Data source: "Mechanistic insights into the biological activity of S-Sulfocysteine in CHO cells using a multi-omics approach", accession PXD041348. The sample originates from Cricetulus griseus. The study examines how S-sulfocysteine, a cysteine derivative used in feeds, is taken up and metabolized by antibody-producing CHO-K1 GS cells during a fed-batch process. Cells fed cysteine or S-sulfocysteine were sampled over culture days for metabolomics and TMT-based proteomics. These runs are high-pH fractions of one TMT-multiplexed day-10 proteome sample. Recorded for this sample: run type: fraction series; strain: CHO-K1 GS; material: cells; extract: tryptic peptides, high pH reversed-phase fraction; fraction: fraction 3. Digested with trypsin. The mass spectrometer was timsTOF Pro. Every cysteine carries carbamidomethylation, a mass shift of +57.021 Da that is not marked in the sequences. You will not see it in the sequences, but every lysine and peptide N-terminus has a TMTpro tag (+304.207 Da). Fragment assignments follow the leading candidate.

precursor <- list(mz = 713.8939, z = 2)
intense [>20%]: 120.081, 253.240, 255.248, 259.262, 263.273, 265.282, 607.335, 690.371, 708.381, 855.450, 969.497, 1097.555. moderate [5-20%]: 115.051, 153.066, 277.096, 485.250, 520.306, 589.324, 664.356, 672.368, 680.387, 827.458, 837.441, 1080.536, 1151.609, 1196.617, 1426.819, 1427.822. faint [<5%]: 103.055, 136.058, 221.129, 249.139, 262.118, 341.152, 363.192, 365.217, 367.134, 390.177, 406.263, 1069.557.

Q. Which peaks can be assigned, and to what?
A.
- b1 +T, 406.26
- b2 +N, 520.31
- b3 +S, 607.34
- b4 +T, 708.38
- b5 +F, 855.45
- b6 +N, 969.50
- b7 +Q, 1097.56
- b8 +V, 1196.62
- b3-18, 589.32
- b4-18, 690.37
- b5-18, 837.44
- b7-17, 1080.54
- a4, 680.39
- a5, 827.46
- a7, 1069.56
- internal FN, 262.12
- internal FNQ, 390.18
- immonium F, 120.08

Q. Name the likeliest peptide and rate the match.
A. TNSTFNQVVL 0.99